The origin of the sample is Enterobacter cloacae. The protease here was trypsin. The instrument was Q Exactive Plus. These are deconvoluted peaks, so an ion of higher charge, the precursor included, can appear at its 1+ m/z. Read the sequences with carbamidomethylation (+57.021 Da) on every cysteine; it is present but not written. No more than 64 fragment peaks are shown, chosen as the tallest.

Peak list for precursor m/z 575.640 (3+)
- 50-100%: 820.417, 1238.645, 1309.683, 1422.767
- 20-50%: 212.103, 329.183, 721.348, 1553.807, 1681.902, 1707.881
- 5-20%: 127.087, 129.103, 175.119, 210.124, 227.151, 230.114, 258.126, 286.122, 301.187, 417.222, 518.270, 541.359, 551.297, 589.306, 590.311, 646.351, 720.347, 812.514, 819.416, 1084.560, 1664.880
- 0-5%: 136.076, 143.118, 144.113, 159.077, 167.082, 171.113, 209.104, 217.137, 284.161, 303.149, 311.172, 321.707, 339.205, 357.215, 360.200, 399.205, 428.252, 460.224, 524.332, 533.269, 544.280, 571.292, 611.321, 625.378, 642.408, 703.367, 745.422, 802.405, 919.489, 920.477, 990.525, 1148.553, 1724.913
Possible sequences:
* (+43.01)-KMLAHCEAVTPIRR, probability 65%
* K(+43.01)MLAHCEAVTPIRR, probability 20%
* other, probability 15%
Too few site-determining ions to place the modification firmly.
Observed mass: 1723.898 Da
Fragment annotation (best match): y1 at 175.119, y4 at 541.359, y5 at 642.408, y5^2 at 321.707, y7 at 812.514, y9^2 at 551.297, y10 at 1238.645, y11 at 1309.683, y12 at 1422.767, y13 at 1553.807, b2 at 303.149, y4-17 at 524.332, y5-17 at 625.378, y9-17 at 1084.560, b2-17 at 286.122, b3-17 at 399.205, a1 at 144.113, precursor at 1724.913, int AV-28 at 143.118, int AV at 171.113, int AH at 209.104